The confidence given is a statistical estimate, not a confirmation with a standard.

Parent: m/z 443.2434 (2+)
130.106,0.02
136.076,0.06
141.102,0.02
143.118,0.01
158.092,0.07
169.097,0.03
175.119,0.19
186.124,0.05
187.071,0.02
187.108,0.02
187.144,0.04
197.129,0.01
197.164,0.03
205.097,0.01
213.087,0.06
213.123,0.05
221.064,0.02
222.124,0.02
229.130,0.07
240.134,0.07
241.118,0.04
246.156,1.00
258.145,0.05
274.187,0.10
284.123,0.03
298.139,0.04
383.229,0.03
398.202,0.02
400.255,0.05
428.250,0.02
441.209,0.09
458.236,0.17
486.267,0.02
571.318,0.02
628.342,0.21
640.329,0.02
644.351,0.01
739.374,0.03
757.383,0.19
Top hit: KEGIPDAR 0.99
Formula: C37H64N12O13 | Theoretical neutral mass: 884.4716 Da | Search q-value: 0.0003 | From protein: Complement C3 (C3, A0A9L0RG95) | Taxon: Equus caballus | Observed mass: 884.472 Da | Residues whose order the peaks leave open: P5-D6
Annotated peaks:
158.09: y1-NH3
175.12: y1
187.07: int EG
213.09: int PD
229.13: y2-NH3
240.13: b2-H2O
241.12: b2-NH3
246.16: y2
258.15: b2
284.12: int PDA
298.14: b3-NH3
400.26: a4
428.25: b4
441.21: y4-NH3
458.24: y4
571.32: y5
628.34: y6
640.33: b6
739.37: y7-H2O
757.38: y7

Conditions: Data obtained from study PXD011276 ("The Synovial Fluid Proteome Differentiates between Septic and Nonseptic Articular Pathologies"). Sample organism: Equus caballus. The sample: material: synovial fluid; health: healthy; collection: post mortem, abattoir; extract: ProteoMiner low-abundance protein enrichment, on-bead tryptic digest. Proteins were proteolysed with trypsin. The mass spectrometer used for acquisition was Q Exactive.